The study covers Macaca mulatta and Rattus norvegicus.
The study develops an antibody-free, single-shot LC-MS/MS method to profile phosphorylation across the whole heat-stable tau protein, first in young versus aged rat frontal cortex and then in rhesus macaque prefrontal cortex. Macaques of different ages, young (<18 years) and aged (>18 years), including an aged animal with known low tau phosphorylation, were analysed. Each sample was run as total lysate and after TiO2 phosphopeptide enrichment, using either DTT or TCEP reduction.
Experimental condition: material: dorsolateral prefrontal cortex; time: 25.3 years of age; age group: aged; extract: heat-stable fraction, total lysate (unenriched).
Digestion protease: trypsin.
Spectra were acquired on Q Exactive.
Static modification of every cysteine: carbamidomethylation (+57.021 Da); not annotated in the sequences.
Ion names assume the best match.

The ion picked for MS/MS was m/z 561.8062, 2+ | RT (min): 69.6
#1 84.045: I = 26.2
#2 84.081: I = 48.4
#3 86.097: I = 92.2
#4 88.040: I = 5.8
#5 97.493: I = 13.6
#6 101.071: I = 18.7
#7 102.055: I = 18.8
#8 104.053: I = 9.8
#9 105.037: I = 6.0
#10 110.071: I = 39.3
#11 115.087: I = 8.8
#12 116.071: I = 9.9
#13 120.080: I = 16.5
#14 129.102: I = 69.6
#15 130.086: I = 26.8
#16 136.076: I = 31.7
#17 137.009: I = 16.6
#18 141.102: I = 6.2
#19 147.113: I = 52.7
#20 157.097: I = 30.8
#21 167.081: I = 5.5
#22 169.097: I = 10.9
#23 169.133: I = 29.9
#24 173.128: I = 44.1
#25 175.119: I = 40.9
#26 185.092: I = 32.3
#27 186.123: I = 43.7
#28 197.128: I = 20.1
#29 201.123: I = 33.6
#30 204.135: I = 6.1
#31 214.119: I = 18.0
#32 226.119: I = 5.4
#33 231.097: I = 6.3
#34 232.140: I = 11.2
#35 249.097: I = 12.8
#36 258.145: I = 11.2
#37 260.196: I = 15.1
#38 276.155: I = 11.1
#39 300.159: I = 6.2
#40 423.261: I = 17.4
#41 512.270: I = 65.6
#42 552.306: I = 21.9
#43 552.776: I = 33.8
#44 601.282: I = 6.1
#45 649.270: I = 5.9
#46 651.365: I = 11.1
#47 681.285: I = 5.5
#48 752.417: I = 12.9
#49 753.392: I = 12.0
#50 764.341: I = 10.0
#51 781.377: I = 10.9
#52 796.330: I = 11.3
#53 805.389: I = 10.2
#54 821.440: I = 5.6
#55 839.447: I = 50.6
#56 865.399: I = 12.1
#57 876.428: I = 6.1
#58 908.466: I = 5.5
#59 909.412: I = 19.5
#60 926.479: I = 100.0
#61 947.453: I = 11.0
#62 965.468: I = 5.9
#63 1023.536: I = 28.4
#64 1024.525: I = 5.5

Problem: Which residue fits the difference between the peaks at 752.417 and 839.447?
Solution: Gap: 87.030 | Match: serine (S) | Residue mass: 87.032

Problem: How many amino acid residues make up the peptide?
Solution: It contains 10 residues.

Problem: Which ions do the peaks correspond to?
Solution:
84.045,imm(E-H2O)
84.081,imm(K-NH3)
86.097,imm(L/I)
102.055,imm(E)
129.102,y1-H2O
130.086,y1-NH3
136.076,imm(Y)
147.113,y1
157.097,internal PS-CO
167.081,internal PS-H2O
169.133,a2
173.128,internal TV-CO
185.092,internal PS
197.128,b2
201.123,internal TV
260.196,y2
423.261,y3
512.270,y9(2+)
552.306,y4
601.282,internal PSSTVE
651.365,y5
752.417,y6
821.440,y7-H2O
839.447,y7
908.466,y8-H2O
926.479,y8
1023.536,y9

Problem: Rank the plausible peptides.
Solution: VPSSTVEYLK (99%)

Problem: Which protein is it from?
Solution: Mth938 domain-containing protein (EGK_06711, A0A8J8YAY0, Macaca mulatta), residues 77 to 86.

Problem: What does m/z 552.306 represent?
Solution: Ion: y4. m/z: 552.306. Corresponds to the last 4 residues (EYLK), charge 1+.

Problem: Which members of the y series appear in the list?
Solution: y1, y2, y3, y4, y5, y6, y7, y8 and y9.